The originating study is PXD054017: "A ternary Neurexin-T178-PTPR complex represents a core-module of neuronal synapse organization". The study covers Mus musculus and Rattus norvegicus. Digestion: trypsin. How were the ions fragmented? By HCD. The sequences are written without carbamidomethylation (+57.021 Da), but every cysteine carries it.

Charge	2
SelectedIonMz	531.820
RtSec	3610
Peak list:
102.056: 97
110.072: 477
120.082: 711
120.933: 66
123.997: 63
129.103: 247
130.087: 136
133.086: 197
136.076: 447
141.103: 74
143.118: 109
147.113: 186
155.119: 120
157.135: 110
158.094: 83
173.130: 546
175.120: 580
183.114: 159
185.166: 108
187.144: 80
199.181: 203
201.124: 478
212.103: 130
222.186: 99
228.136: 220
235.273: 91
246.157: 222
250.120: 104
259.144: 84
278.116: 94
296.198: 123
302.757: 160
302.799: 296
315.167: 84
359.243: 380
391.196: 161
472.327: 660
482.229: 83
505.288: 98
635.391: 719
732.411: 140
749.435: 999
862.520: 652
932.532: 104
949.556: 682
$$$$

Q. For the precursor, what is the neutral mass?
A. First m/z − 1.00728, then × 2: 1061.625 Da.

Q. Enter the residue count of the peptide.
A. Residue count: 9.

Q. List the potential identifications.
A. LSLNYLIAR
Certainty: confident, 99%

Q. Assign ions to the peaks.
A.
136.08 Imm-Y
158.09 y1-NH3
173.13 a2
175.12 y1
183.11 b2-H2O
201.12 b2
228.14 internal-LN
246.16 y2
250.12 internal-NY-CO
278.12 internal-NY
296.20 b3-H2O
315.17 internal-SLN
359.24 y3
472.33 y4
635.39 y5
732.41 y6-NH3
749.44 y6
862.52 y7
932.53 y8-NH3
949.56 y8

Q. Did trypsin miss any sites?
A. No missed sites.